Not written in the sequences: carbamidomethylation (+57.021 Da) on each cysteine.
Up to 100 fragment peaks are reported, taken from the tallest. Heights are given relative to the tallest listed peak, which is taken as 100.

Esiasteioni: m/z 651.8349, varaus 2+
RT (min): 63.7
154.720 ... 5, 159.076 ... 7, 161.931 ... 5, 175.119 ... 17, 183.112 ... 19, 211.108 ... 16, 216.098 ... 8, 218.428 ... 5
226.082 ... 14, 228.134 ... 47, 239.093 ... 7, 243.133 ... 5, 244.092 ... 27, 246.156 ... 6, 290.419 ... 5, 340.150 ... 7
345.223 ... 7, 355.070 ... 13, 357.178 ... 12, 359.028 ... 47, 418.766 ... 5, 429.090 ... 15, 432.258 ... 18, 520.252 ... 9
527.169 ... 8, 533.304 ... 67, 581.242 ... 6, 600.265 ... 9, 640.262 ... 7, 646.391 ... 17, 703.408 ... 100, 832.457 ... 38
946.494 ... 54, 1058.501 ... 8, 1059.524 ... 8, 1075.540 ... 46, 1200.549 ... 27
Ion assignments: 175.12 y1, 246.16 y2, 345.22 y3, 432.26 y4, 533.30 y5, 646.39 y6, 703.41 y7, 832.46 y8, 946.49 y9, 1075.54 y10, 228.13 b2, 357.18 b3, 600.27 b5, 1058.50 y10-NH3, 211.11 b2-NH3, 340.15 b3-NH3, 640.26 b6-NH3, 216.10 int. NE-CO, 226.08 int. NE-H2O, 244.09 int. NE
Putative peptide: LNENEGITSVAR
Confidence: confident
Alternative assignments: nothing close
Mods: none
Molecular formula: C53H91N17O21
Calculated monoisotopic mass: 1301.6575 Da
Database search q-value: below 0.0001
From protein: NurA domain-containing protein (aq_977, O67105)

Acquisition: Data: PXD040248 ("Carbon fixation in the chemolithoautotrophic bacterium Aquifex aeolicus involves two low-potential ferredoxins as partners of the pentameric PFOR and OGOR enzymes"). The analysed material came from Aquifex aeolicus. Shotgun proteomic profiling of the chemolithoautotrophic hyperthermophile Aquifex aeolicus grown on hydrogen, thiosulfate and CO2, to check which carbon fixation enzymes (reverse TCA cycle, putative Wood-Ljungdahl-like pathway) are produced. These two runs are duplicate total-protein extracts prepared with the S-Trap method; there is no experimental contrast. Sample conditions: strain: VF5; material: cells; medium: SME mineral medium with thiosulfate under H2/CO2; time: late exponential phase; extract: total protein extract (5% SDS), S-Trap digestion. The proteins were cleaved with trypsin. The spectra come from Q Exactive, and fragmentation was by HCD.